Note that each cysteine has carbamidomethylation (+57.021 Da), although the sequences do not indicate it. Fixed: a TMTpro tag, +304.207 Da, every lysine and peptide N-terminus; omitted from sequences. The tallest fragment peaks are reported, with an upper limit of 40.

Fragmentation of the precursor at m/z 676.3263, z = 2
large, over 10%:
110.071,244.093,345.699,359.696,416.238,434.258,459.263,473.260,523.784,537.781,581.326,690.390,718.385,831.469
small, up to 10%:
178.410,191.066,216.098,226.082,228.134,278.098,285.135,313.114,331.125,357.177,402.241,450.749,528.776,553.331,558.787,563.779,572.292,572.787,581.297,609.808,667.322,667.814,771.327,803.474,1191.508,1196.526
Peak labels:
y(2) +GD 191.066
y(3) +S 278.098
y(7) 771.327
b(1) +E 434.258
b(2) +F 581.326
b(3) +H 718.385
b(4) +L 831.469
b(4)^2+ 416.238
b(5)^2+ +N 473.260
b(6)^2+ +E 537.781
b(7)^2+ +S 581.297
b(8)^2+ +G 609.808
b(6)-H2O^2+ 528.776
b(7)-H2O^2+ 572.292
b(7)-NH3^2+ 572.787
a(2) 553.331
a(3) 690.390
a(4) 803.474
precursor-H2O^2+ 667.322
precursor-NH3^2+ 667.814
internal NE-CO 216.098
internal NE-H2O 226.082
internal LN 228.134
internal NE 244.093
internal FH 285.135
internal NES-H2O 313.114
internal NES 331.125
internal LNE 357.177
imm H 110.071
Call: EFHLNESGD
Posterior probability: 0.99
Chemical formula: C52[13C]7H87N13[15N]2O21
Precursor mass error: +0.3 ppm
Share of listed intensity explained: 70%
Backbone bonds with an ion: 8 of 8
Specificity: one end was not made by the enzyme
Order not fixed by the main ion series: none

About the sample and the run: The sample was prepared from Homo sapiens. Conditions of this sample: strain: HCT116; material: cell lysate; extract: soluble fraction after 48-58 °C heat gradient; multiplexed treatments: water control, O-acetyl-ADP-ribose, ADP-ribose, nicotinamide, NAD, AMP (1 mM each). The peptides result from digestion with trypsin. MS instrument: Orbitrap Fusion Lumos | fragmentation: HCD.